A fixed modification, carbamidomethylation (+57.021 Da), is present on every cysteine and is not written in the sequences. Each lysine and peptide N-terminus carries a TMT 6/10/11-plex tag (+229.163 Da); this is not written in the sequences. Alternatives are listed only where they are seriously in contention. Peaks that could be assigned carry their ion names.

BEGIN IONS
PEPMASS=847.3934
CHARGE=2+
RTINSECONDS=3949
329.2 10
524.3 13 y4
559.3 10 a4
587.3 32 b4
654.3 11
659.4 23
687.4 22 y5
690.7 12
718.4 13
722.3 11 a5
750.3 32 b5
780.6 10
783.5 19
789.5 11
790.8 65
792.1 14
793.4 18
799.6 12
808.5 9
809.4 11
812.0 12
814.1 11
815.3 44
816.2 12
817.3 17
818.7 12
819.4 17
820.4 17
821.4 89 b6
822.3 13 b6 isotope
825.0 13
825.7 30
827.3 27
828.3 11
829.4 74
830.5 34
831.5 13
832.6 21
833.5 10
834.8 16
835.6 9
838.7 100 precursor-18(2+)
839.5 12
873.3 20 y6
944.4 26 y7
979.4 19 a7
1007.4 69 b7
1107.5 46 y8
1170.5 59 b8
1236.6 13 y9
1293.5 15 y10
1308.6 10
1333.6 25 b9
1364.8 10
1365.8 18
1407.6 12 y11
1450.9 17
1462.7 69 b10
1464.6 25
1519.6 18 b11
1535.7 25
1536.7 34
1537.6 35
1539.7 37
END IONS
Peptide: GNGEYAWYYEGR (firm)
PTMs: only the fixed ones
Error: -0.8 ppm
Intensity explained: 45%
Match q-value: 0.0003
Protein match: E3 ubiquitin-protein ligase RNF146 (RNF146, Q9NTX7)
Residues: 100-111
Species: Homo sapiens
Measured neutral mass: 1692.772 Da

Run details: The biological material was derived from Homo sapiens. Conditions of this sample: fraction: 18. Digestion: trypsin. The peptide ions were fragmented by CID; the mass spectrometer was Orbitrap Fusion Lumos. Expect fragment mass errors of up to 0.5 m/z.